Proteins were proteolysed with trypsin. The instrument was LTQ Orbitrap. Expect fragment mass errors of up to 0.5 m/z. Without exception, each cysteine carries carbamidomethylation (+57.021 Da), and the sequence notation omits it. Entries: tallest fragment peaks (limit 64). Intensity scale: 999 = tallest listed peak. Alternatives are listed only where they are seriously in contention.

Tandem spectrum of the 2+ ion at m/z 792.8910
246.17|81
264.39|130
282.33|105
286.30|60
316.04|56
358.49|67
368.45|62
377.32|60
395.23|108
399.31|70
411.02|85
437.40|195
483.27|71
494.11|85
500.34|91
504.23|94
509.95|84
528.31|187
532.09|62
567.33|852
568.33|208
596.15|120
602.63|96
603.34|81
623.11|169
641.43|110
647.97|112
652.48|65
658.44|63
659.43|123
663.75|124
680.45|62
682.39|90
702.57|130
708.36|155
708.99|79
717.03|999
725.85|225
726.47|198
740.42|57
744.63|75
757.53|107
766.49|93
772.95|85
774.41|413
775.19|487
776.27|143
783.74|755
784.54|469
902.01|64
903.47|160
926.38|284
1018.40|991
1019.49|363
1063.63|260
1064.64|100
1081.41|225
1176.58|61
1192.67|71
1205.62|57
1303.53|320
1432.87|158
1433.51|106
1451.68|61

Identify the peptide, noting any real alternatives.
K[+6.0201]EEEHMIDWVEK[+6.0201] - high

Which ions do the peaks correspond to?
246.17: b2-H2O, 264.39: b2, 282.33: y2, 504.23: b4-H2O, 509.95: b8++, 567.33: y4, 568.33: y4 isotope, 641.43: b5-H2O, 659.43: b5, 682.39: y5, 717.03: b11++ or y11-H2O++, 725.85: y11++, 783.74: p-H2O++, 903.47: b7, 926.38: y7, 1018.40: b8, 1019.49: b8 isotope, 1063.63: y8, 1064.64: y8 isotope, 1176.58: a9, 1192.67: y9, 1303.53: b10, 1432.87: b11

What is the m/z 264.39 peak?
At m/z 264.39 the ion is b2, which denotes the first 2 residues (KE), charge 1+.

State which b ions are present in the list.
b2, b5, b7, b8, b10 and b11.

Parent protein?
ATP synthase peripheral stalk subunit b, mitochondrial (Atp5pb, Q9CQQ7), residues 210 to 221.